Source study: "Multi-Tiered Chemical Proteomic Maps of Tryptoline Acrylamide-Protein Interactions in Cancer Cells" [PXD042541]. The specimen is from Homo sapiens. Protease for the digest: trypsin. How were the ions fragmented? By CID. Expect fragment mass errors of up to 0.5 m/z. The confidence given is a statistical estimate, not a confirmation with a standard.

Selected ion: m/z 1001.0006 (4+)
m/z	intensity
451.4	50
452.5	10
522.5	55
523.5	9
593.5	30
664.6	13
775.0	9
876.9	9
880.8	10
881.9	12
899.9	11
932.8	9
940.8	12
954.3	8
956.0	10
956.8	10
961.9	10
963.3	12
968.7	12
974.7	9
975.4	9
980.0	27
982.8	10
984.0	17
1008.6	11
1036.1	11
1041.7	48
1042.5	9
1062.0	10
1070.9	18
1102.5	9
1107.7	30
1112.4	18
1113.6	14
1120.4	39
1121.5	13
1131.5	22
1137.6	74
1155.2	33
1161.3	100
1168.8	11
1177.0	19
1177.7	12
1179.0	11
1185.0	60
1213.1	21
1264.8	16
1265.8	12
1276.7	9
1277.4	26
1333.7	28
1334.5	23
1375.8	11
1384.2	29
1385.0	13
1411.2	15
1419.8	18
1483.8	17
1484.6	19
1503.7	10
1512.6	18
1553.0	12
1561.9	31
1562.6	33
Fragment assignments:
- y_1, 451.4
- y_1+i, 452.5
- y_2, 522.5
- y_2+i, 523.5
- y_3, 593.5
- y_4, 664.6
- b_18^2, 956.0
- b_20^2, 1070.9
- b_21^2, 1120.4
- b_12, 1264.8
- b_12+i, 1265.8
- b_24^2, 1276.7
Likeliest peptide: TEFGSNLTGHGYPDASYLDNVLAELTAQGVSEAAAK[TMTpro]
Conf.: 0.90
Mods: a TMTpro tag on K36
Formula: C169[13C]7H271N43[15N]2O61
Error: +1.8 ppm
Intensity explained: 21%
Source protein: E3 ubiquitin-protein ligase DTX1 (DTX1, Q86Y01)